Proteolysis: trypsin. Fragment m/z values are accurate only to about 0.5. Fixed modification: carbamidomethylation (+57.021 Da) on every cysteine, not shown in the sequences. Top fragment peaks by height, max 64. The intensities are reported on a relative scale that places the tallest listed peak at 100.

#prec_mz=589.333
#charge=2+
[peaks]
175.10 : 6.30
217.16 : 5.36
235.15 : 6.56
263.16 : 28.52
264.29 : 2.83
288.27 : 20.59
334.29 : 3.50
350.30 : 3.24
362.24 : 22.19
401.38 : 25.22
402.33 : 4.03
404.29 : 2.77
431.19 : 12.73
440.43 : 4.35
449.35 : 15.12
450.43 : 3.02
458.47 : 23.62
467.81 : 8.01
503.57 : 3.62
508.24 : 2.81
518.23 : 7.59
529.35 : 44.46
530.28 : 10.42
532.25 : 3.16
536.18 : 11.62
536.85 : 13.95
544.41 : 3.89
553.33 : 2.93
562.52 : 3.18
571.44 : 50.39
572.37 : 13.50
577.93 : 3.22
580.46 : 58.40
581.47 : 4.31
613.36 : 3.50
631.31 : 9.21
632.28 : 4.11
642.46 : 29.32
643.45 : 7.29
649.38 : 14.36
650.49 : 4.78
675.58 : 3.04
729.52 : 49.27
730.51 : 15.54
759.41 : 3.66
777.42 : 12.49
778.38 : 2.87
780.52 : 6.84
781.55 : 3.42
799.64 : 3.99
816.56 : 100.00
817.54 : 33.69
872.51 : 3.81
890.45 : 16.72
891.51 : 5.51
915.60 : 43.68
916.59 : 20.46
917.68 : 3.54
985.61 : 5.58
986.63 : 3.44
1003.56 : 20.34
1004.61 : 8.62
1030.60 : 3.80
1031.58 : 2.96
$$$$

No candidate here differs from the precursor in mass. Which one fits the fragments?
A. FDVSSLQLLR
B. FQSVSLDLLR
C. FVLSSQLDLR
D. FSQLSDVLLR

A, i.e. FDVSSLQLLR.

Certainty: very high
Ions assigned: [(175.10, "y1"), (235.15, "a2"), (263.16, "b2"), (288.27, "y2"), (334.29, "a3"), (362.24, "b3"), (401.38, "y3"), (402.33, "y3 M+1"), (431.19, "b4-H2O"), (449.35, "b4"), (450.43, "b4 M+1"), (458.47, "y8++"), (518.23, "b5-H2O"), (529.35, "y4"), (530.28, "y4 M+1"), (536.18, "b5"), (580.46, "prec-H2O++"), (631.31, "b6-H2O"), (632.28, "b6-H2O M+1"), (642.46, "y5"), (643.45, "y5 M+1"), (649.38, "b6"), (650.49, "b6 M+1"), (729.52, "y6"), (730.51, "y6 M+1"), (759.41, "b7-H2O"), (777.42, "b7"), (778.38, "b7 M+1"), (816.56, "y7"), (817.54, "y7 M+1"), (872.51, "b8-H2O"), (890.45, "b8"), (891.51, "b8 M+1"), (915.60, "y8"), (916.59, "y8 M+1"), (985.61, "b9-H2O"), (1003.56, "b9"), (1004.61, "b9 M+1"), (1030.60, "y9"), (1031.58, "y9 M+1")]